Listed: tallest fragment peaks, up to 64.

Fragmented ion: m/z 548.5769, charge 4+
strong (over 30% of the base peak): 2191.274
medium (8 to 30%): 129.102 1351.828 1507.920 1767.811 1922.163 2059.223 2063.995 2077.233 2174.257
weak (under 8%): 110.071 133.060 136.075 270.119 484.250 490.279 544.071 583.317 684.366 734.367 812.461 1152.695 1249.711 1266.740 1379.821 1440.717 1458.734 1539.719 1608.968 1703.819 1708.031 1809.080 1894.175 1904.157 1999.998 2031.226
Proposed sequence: VARRLIWEKNLKTVTLHN
Probability correct: 99%
Other contenders: n/a
Mods: none | Monoisotopic mass: 2190.2749 Da | Mass error: +1.6 ppm | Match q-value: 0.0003 | Protein's organism: Bos taurus | Neutral mass: 2190.278 Da | Order not shown by the fragments: V1-K9
Explained peaks:
110.071,immonium H
133.060,y1
270.119,y2
484.250,y4
544.071,prec-H2O++++
583.317,y5
684.366,y6
812.461,y7
1152.695,b9
1249.711,b10-NH3
1266.740,b10
1351.828,a11
1379.821,b11
1507.920,b12
1608.968,b13
1708.031,b14
1809.080,b15
1894.175,a16
1904.157,b16-H2O
1922.163,b16
2031.226,a17
2059.223,b17
2191.274,prec

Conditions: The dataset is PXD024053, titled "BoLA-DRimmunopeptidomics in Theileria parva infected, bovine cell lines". Species sampled: Bos taurus. No protease was added before measurement.